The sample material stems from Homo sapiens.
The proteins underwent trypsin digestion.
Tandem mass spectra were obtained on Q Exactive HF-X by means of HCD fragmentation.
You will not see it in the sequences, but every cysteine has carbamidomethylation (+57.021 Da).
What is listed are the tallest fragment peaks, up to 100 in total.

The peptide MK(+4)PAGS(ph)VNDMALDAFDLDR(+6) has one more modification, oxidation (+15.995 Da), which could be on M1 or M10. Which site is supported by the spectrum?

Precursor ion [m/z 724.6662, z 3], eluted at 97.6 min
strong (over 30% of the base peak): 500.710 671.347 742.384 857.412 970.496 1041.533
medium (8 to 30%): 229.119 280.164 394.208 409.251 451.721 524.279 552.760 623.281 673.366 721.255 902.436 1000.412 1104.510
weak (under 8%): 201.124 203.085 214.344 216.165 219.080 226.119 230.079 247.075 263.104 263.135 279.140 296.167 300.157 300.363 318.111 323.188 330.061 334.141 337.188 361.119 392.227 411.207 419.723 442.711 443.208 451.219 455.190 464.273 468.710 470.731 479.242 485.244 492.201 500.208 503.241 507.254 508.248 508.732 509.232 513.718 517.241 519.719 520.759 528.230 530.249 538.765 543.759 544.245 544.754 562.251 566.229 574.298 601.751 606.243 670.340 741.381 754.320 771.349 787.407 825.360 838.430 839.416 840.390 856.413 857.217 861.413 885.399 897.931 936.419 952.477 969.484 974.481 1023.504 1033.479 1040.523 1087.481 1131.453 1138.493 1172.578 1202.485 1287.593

When tested against b2 at 280.164, b9(2+) at 500.710 and b9 at 1000.412, the placement at M1 holds and the placement at M10 does not. Assigned site M1: M(ox)K(+4)PAGS(ph)VNDMALDAFDLDR(+6).

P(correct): 0.99
Fragment assignments:
- 201.124: int LD-CO
- 203.085: int MA
- 216.165: b2-CH4SO
- 219.080: int DM-CO
- 226.119: int PAG
- 229.119: int LD
- 230.079: int ND
- 247.075: int DM
- 263.104: int FD
- 263.135: b2-NH3
- 279.140: y2-NH3
- 280.164: b2
- 296.167: y2
- 300.157: int ALD
- 318.111: int DMA
- 334.141: int DAF
- 337.188: b7-H3PO4(2+)
- 361.119: int NDM
- 392.227: y3-NH3
- 394.208: b8-H3PO4(2+)
- 409.251: y3
- 451.721: b9-H3PO4(2+)
- 492.201: b9-NH3(2+)
- 500.710: b9(2+)
- 507.254: y4-NH3
- 517.241: b10-H3PO4(2+)
- 524.279: y4
- 552.760: b11-H3PO4(2+)
- 566.229: b10(2+)
- 574.298: b6-H3PO4
- 601.751: b11(2+)
- 671.347: y5
- 673.366: b7-H3PO4
- 742.384: y6
- 754.320: b7-NH3
- 771.349: b7
- 787.407: b8-H3PO4
- 825.360: y14-H2O(2+)
- 840.390: y7-NH3
- 857.412: y7
- 897.931: y17-H3PO4(2+)
- 902.436: b9-H3PO4
- 936.419: b9-CH4SO
- 952.477: y8-H2O
- 970.496: y8
- 1000.412: b9
- 1033.479: b10-H3PO4
- 1041.533: y9
- 1104.510: b11-H3PO4
- 1131.453: b10
- 1138.493: b11-CH4SO
- 1172.578: y10
- 1202.485: b11
- 1287.593: y11